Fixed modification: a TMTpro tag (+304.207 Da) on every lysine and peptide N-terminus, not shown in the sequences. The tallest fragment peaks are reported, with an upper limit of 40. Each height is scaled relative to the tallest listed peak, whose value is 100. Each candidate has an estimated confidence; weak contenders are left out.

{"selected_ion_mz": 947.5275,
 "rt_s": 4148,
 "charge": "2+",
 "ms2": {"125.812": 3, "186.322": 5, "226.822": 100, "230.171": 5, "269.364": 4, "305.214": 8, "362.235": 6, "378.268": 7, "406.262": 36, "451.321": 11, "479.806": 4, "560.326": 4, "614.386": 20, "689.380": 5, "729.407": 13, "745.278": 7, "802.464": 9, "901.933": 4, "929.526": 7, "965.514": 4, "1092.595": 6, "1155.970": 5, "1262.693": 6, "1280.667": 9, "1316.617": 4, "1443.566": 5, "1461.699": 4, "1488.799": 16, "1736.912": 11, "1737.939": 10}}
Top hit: TPEGIYSIDYK (low, 50%); alternatively TPEGLYSIDYK (low, 50%)
Observed mass: 1893.040 Da
Matched peaks, taking the likeliest candidate:
m/z 406.262: b1
m/z 614.386: y2
m/z 1488.799: y10
m/z 729.407: y3
m/z 451.321: y1
m/z 802.464: b5
m/z 1280.667: b9
m/z 305.214: whole tag
m/z 929.526: y5
m/z 378.268: a1
m/z 1092.595: y6
m/z 1262.693: y8
m/z 689.380: b4
m/z 965.514: b6

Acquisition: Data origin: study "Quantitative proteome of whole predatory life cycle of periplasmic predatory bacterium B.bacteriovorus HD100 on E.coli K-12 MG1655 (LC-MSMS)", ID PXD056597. The sample was obtained from Bdellovibrio bacteriovorus HD100. Sample details: strain: HD100 and K-12 MG1655; material: cell pellet; genotype: wild type; medium: Ca/HEPES buffer. Protease: trypsin. Source instrument: Orbitrap Fusion Lumos.